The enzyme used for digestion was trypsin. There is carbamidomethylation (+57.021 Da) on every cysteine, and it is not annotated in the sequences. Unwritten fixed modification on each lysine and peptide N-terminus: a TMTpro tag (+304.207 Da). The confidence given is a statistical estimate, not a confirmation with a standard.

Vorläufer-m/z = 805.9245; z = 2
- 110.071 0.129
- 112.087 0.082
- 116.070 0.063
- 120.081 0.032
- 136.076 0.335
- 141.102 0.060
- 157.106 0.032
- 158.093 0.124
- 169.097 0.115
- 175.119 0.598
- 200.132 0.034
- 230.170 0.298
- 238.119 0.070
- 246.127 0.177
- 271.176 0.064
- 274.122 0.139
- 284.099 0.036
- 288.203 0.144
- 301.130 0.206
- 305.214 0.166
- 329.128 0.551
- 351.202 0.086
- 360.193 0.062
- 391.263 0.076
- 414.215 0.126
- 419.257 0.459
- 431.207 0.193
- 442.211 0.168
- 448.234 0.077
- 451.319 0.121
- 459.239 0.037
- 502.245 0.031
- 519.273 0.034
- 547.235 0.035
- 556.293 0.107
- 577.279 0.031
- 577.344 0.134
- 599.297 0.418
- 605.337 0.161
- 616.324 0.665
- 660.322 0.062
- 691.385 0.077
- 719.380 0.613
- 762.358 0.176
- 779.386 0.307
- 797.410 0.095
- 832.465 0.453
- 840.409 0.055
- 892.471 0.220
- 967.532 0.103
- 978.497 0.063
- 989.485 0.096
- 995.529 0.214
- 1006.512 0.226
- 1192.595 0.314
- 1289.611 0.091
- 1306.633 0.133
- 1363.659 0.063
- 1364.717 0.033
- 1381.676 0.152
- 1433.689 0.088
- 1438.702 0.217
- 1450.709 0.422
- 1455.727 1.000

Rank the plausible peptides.
1) NWNLYPACLR - 99%

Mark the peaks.
y1 at 175.12, y2 at 288.20, y3 at 448.23, y4 at 519.27, y5 at 616.32, y6 at 779.39, y7 at 892.47, y8 at 1006.51, y9 at 1192.60, b1 at 419.26, b2 at 605.34, b3 at 719.38, b4 at 832.47, b5 at 995.53, y1-NH3 at 158.09, y2-NH3 at 271.18, y3-NH3 at 431.21, y4-NH3 at 502.25, y5-NH3 at 599.30, y6-NH3 at 762.36, y8-NH3 at 989.49, b5-NH3 at 978.50, b8-NH3 at 1306.63, a1 at 391.26, a2 at 577.34, a3 at 691.39, a5 at 967.53, parent-NH3++ at 797.41, int. PA-CO at 141.10, int. PA at 169.10, int. CL-CO at 246.13, int. CL at 274.12, int. WN at 301.13, int. PAC at 329.13, int. WNL at 414.22, int. PACL at 442.21, int. WNLY at 577.28, imm R-NH3 at 112.09, imm Y at 136.08, tag ion at 305.21